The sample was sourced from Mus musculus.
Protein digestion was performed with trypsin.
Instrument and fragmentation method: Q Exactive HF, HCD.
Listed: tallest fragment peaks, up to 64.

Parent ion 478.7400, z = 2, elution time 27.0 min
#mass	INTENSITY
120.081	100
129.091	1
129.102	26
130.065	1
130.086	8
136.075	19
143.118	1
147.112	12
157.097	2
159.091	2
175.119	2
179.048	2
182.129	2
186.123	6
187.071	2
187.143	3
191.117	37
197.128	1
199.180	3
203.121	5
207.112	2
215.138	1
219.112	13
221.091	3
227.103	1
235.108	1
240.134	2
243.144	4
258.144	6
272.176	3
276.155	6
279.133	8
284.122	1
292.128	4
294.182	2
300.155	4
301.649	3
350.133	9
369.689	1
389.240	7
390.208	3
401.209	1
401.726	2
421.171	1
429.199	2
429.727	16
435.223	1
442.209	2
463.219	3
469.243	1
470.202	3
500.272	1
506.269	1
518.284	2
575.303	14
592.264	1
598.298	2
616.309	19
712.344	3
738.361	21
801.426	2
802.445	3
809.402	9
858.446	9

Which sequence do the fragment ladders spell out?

The 2+ precursor ion, m/z 478.7400, has neutral mass 955.465 Da.

y series, read from the C-terminus, beginning at water plus a proton (19.018):
y1 147.112: +128.094 = K
y2 276.155: +129.043 = E
y3 389.240: +113.085 = L/I
y4 518.284: +129.044 = E
y5 575.303: +57.019 = G
y6 738.361: +163.058 = Y
y7 809.402: +71.041 = A
Remainder from the last y ion to MH+: 147.07 = F

Sequence matched: FAYGELEK (theoretical mass 955.465 Da). The masses do not tell L from I, so that choice is not read from the ladders.

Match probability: 99%
Matched peaks: 120.081 is imm F | 129.102 is y1-H2O | 130.086 is y1-NH3 | 136.075 is imm Y | 147.112 is y1 | 187.071 is int. GE | 191.117 is a2 | 207.112 is int. AY-CO | 219.112 is b2 | 221.091 is int. YG | 235.108 is int. AY | 258.144 is y2-H2O | 276.155 is y2 | 292.128 is int. AYG | 300.155 is int. GEL | 350.133 is int. YGE | 369.689 is y6++ | 389.240 is y3 | 421.171 is int. AYGE | 429.199 is int. GELE | 463.219 is int. YGEL | 500.272 is y4-H2O | 518.284 is y4 | 575.303 is y5 | 738.361 is y6 | 809.402 is y7